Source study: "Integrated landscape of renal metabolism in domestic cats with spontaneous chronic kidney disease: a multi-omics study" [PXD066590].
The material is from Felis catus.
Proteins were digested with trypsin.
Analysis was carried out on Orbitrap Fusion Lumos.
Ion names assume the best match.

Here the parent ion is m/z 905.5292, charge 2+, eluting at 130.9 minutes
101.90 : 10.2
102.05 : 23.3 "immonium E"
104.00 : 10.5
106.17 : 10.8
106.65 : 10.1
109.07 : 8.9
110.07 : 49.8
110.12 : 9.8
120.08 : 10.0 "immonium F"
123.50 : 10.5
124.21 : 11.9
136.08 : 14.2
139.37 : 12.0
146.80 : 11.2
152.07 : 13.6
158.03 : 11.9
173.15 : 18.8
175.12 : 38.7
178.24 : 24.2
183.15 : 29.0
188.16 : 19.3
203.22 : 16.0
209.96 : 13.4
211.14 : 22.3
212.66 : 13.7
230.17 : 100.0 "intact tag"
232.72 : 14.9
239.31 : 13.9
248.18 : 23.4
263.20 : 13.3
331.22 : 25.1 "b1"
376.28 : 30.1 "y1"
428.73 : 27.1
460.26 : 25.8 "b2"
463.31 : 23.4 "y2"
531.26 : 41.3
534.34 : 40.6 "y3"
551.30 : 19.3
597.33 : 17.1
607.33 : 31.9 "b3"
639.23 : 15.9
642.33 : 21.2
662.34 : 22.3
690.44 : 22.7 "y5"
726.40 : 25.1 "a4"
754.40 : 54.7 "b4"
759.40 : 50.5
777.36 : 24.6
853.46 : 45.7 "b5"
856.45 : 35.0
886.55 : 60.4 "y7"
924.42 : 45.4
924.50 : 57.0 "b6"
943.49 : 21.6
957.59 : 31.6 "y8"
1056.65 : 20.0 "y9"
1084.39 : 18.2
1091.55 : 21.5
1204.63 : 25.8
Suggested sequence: [TMT6plex]-TEFFVAPVGVASK[TMT6plex], 0.99
PTMs: a TMT 6/10/11-plex tag on the N-terminus and a TMT 6/10/11-plex tag on K13; Precursor mass error: -0.2 ppm; Share of listed intensity explained: 42%; Backbone bonds with an ion: 10 of 12; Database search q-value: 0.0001; Measured neutral mass: 1809.044 Da; Order not shown by the fragments: P7-V8, G9-V10